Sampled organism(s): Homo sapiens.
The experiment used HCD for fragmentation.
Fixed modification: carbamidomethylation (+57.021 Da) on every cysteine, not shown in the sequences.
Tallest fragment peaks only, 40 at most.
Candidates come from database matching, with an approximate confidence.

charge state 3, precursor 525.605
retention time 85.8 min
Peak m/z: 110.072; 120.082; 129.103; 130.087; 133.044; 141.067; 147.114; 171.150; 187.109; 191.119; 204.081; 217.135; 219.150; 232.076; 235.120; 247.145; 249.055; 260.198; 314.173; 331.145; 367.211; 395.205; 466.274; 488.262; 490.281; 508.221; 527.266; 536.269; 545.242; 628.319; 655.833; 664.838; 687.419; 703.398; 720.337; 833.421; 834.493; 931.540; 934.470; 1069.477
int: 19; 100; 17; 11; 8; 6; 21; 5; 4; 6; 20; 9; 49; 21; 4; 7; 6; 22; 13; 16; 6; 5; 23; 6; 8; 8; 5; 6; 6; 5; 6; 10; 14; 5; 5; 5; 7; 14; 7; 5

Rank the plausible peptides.
FVSGLHTLCGAGDIK
Estimated confidence: 0.90

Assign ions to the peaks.
110.072	imm H
120.082	imm F
129.103	y1-H2O
130.087	y1-NH3
133.044	imm C(cam)
147.114	y1
187.109	int(VS)
219.150	a2
247.145	b2
260.198	y2
395.205	int(SGLH)
527.266	y10-H2O++
536.269	y10++
655.833	y13-H2O++
664.838	y13++
720.337	y7
833.421	y8
934.470	y9
Apparently also in the isolation window: CAVVDVPFGGAKAGVK [z=3] - b2 232.076, b3 331.145, b5 545.242, y8 687.419, y10 931.540